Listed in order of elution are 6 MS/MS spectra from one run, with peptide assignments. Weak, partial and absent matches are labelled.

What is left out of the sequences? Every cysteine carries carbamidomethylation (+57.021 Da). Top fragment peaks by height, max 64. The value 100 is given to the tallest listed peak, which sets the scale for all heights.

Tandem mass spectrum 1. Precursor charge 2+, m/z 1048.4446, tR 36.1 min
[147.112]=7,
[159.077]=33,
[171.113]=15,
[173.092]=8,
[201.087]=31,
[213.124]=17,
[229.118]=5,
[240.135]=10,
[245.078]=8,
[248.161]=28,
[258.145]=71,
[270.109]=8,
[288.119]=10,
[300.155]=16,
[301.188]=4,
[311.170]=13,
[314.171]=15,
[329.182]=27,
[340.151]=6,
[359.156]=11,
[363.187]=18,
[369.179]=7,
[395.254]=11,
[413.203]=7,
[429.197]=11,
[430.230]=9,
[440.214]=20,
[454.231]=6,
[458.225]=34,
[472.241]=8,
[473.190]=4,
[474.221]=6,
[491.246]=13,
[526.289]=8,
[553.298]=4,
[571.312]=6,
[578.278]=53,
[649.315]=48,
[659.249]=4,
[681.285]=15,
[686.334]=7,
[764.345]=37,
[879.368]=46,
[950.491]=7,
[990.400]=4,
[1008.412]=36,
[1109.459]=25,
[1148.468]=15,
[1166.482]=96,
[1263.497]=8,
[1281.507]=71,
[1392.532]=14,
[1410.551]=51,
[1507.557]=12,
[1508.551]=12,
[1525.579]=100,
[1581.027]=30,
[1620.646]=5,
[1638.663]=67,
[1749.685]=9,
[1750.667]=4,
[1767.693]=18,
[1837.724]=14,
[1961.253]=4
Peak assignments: 147.112 y_1 +K, 248.161 y_2 +T, 363.187 y_3 +D, 491.246 y_4 +Q, 578.278 y_5 +S, 649.315 y_6 +A, 764.345 y_7 +D, 879.368 y_8 +D, 1008.412 y_9 +E, 1109.459 y_10 +T, 1166.482 y_11 +G, 1281.507 y_12 +D, 1410.551 y_13 +E, 1525.579 y_14 +D, 1638.663 y_15 +L, 1767.693 y_16 +E, 159.077 b_2 +SA, 258.145 b_3 +V, 329.182 b_4 +A, 458.225 b_5 +E, 571.312 b_6 +L, 686.334 b_7 +D, 474.221 y_4-NH3, 990.400 y_9-H2O, 1148.468 y_11-H2O, 1263.497 y_12-H2O, 1392.532 y_13-H2O, 1507.557 y_14-H2O, 1508.551 y_14-NH3, 1620.646 y_15-H2O, 1749.685 y_16-H2O, 1750.667 y_16-NH3, 240.135 b_3-H2O, 311.170 b_4-H2O, 440.214 b_5-H2O, 553.298 b_6-H2O, 301.188 a_4, 430.230 a_5, 171.113 int AV, 173.092 int AE-CO, 201.087 int AE, 229.118 int LD, 245.078 int DE, 270.109 int GTE-H2O, 288.119 int GTE, 300.155 int VAE, 314.171 int AEL, 429.197 int AELD, 473.190 int LDED
Candidates, best first: {"SAVAELDEDGTEDDASQDTK": 0.99}

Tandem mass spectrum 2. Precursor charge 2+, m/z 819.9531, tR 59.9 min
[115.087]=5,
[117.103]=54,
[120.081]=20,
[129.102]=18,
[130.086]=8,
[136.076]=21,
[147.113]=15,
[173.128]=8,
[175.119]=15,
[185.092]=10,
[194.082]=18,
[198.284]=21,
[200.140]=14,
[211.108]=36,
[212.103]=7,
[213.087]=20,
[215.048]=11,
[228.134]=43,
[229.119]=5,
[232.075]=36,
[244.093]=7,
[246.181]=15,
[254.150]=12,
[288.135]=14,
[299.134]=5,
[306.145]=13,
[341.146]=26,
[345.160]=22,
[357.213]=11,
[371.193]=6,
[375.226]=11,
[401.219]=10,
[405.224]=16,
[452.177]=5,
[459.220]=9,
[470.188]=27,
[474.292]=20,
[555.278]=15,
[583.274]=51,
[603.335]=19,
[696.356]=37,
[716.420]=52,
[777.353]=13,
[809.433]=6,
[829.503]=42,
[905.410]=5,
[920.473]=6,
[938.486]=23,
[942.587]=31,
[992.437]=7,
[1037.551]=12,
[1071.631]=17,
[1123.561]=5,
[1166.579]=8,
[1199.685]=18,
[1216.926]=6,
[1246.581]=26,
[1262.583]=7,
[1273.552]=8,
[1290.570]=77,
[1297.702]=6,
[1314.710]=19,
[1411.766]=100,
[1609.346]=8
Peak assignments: 147.113 y_1 +K, 246.181 y_2 +V, 375.226 y_3 +E, 474.292 y_4 +V, 603.335 y_5 +E, 716.420 y_6 +L, 829.503 y_7 +I, 942.587 y_8 +L, 1071.631 y_9 +E, 1199.685 y_10 +Q, 1314.710 y_11 +D, 1411.766 y_12 +P, 228.134 b_2 +VQ, 129.102 y_1-H2O, 130.086 y_1-NH3, 357.213 y_3-H2O, 211.108 b_2-NH3, 200.140 a_2, 341.146 int QPD, 371.193 int QEL, 470.188 int PDQE, 583.274 int PDQEL, 696.356 int PDQELI
Candidates, best first: {"VQPDQELILEVEVK": 0.99}

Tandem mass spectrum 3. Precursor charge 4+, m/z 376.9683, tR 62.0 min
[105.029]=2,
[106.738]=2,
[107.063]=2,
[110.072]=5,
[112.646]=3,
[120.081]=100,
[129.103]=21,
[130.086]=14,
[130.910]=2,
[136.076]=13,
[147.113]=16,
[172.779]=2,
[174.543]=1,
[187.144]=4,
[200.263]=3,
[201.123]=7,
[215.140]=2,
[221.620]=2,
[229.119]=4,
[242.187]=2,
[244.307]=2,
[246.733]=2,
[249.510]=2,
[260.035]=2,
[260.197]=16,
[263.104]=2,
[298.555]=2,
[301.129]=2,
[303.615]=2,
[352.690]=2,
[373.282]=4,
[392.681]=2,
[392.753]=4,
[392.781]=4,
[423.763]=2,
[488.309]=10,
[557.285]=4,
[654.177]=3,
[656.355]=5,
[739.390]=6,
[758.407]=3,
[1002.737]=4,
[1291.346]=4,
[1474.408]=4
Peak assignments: 147.113 y_1 +K, 260.197 y_2 +L, 373.282 y_3 +I, 187.144 y_3²⁺, 488.309 y_4 +D, 557.285 b_4, 656.355 b_5 +V, 129.103 y_1-H2O, 130.086 y_1-NH3, 242.187 y_2-H2O, 120.081 b_2-H2O²⁺, 739.390 b_6-H2O, 201.123 int VT, 215.140 int TI, 229.119 int DI, 263.104 int FD, 301.129 int HY, 110.072 imm(H), 136.076 imm(Y)
Candidates, best first: {"KQHYVTIFDILK": 0.99}

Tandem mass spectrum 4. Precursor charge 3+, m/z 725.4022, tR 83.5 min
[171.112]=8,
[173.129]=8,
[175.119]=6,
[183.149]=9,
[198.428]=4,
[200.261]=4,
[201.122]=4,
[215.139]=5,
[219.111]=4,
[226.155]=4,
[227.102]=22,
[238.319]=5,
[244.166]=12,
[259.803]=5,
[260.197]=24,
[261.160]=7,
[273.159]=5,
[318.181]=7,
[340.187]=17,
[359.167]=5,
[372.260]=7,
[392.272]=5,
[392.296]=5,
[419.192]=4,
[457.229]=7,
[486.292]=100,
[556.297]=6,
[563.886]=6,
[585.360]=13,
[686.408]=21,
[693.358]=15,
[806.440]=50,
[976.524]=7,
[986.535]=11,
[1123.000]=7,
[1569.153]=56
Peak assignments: 260.197 y_2 +LK, 486.292 y_4 +PE, 585.360 y_5 +V, 686.408 y_6 +T, 457.229 b_4, 556.297 b_5 +V, 693.358 b_6 +H, 806.440 b_7 +L, 986.535 b_9-H2O, 201.122 a_2, 215.139 int TI, 227.102 int PE, 340.187 int PEL
Candidates, best first: {"[+42.0106]-VSLDVHLPTIEELTVPELK": 0.90}

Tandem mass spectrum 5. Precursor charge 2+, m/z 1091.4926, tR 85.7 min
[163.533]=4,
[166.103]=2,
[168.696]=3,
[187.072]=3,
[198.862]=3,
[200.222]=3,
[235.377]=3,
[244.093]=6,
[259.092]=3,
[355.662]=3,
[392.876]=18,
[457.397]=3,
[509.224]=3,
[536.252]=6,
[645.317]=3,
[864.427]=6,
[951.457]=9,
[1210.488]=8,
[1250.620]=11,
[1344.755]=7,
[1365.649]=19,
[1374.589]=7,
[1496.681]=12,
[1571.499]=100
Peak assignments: 536.252 y_4, 864.427 y_7 +NTL, 951.457 y_8 +S, 1250.620 y_10 +WL, 1365.649 y_11 +D, 1496.681 y_12 +M, 187.072 b_2 +GE, 244.093 b_3 +G
Candidates, best first: {"GEGLEEAMDWLSNTLCTQK": 0.90}

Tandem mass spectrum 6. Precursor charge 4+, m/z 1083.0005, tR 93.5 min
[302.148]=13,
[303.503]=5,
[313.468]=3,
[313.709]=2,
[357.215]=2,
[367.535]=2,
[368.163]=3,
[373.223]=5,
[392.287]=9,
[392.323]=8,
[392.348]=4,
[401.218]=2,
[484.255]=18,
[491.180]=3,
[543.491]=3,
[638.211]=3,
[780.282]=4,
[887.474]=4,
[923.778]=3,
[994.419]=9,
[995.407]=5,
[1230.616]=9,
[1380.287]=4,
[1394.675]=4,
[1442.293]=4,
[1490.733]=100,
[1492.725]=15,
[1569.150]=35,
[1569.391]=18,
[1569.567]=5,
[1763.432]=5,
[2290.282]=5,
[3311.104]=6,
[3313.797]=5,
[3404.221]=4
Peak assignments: 887.474 y_8, 1230.616 y_11 +DDL, 1490.733 y_13 +PY, 357.215 b_4, 994.419 b_10, 302.148 int FGP, 401.218 int PGFV
Candidates, best first: {"TLAACSSSTDPTCYSGFGPFMPGFVTVPYDDLNALEAELK": 0.60}

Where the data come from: Sample organism: Schistosoma mansoni. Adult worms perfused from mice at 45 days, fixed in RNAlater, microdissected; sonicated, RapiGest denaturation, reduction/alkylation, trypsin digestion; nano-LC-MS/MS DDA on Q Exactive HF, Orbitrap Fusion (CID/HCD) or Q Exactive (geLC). Sample details: material: esophageal fragment; time: adult, 45 days after mouse infection. Proteolysis was carried out with trypsin.